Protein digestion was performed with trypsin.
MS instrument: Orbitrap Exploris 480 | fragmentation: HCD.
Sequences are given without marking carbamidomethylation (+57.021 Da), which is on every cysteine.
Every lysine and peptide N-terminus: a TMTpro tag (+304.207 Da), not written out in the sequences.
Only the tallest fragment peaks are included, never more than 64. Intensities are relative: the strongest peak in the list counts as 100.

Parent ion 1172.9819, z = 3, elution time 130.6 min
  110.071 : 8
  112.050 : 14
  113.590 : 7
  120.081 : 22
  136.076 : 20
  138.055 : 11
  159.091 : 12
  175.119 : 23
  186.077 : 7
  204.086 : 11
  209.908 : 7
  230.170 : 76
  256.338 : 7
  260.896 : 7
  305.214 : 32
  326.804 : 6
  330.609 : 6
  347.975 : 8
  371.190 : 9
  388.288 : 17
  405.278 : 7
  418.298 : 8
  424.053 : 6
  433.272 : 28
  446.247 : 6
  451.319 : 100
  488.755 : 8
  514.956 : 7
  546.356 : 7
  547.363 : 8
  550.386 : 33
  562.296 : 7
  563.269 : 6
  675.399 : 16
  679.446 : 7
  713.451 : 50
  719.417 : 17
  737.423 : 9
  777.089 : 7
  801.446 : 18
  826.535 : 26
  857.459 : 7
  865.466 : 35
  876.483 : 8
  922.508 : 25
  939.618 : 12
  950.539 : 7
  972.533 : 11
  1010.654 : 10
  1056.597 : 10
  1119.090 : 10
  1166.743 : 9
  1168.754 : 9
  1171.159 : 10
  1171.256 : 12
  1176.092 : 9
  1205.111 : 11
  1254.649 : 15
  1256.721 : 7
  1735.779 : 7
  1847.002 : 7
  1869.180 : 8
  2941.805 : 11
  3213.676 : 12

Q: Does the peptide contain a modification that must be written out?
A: No, there is none to report.

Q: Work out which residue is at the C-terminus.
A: Lysine, i.e. K.

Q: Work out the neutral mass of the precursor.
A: 3515.924 Da [(m/z − 1.00728) × 3].

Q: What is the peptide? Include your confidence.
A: QLENSEKYEITYEDGVAILYVK
Confidence in the match: 99%

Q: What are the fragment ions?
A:
136.076 imm Y
305.214 cleaved tag
405.278 a1
433.272 b1
451.319 y1
546.356 b2
550.386 y2
675.399 b3
713.451 y3
719.417 b7(2+)
826.535 y4
865.466 b9(2+)
939.618 y5
972.533 b11(2+)
1010.654 y6
1166.743 y8
1176.092 b14(2+)
1256.721 y16(2+)

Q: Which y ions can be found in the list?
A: y1, y2, y3, y4, y5, y6, y8 and y16.